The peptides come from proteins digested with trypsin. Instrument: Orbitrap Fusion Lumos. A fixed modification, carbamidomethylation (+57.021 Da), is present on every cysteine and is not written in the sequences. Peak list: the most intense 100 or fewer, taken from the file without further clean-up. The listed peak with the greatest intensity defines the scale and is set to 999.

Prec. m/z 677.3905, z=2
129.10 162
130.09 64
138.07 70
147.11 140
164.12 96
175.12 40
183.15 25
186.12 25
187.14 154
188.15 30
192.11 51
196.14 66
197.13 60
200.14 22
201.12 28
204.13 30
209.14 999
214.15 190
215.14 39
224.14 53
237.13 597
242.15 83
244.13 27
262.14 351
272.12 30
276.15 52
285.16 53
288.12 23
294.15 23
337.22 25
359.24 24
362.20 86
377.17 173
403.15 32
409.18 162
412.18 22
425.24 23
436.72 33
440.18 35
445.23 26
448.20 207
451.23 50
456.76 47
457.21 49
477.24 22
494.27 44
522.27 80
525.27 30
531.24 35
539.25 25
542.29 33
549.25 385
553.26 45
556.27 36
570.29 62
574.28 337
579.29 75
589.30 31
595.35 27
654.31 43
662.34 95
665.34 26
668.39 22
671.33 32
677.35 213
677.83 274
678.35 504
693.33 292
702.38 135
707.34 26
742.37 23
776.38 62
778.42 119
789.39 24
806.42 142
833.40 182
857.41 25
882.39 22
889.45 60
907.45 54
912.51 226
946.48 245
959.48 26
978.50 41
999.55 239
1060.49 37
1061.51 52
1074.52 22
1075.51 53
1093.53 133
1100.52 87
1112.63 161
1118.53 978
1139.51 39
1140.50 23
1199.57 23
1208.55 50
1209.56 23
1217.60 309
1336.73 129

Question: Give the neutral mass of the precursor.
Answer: Taking the proton mass 1.00728 off the m/z and then multiplying by 2 gives 1352.766 Da.

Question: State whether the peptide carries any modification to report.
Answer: No, none to report.

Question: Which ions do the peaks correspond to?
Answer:
147.11  y1 +K
204.13  y2 +G
362.20  y4 +TG
477.24  y5 +D
574.28  y6 +P
702.38  y7 +K
912.51  y9 +PI
456.76  y9^2+
999.55  y10 +S
1112.63  y11 +I
242.15  b2 +QI
129.10  y1-18
130.09  y1-17
186.12  y2-18
244.13  y3-17
556.27  y6-18
224.14  b2-18
337.22  b3-18
425.24  b4-17
214.15  a2
668.39  precursor-18^2+

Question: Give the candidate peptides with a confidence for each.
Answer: {"QIISPIKPDTGGK": 0.99}
Apparently also in the isolation window: HVGDLGNITADDK, 2+, precursor 677.83. Ions: b2 237.13, y2 262.14, y3 377.17, b4 409.18, y4 448.20, b5 522.27, y5 549.25, b6 579.29, y6 662.34, b7 693.33, y7 776.38, b8 806.42, y8 833.40, y9 946.48, b10 978.50, y10 1061.51, b11 1093.53, y11 1118.53, b12 1208.55, y12 1217.60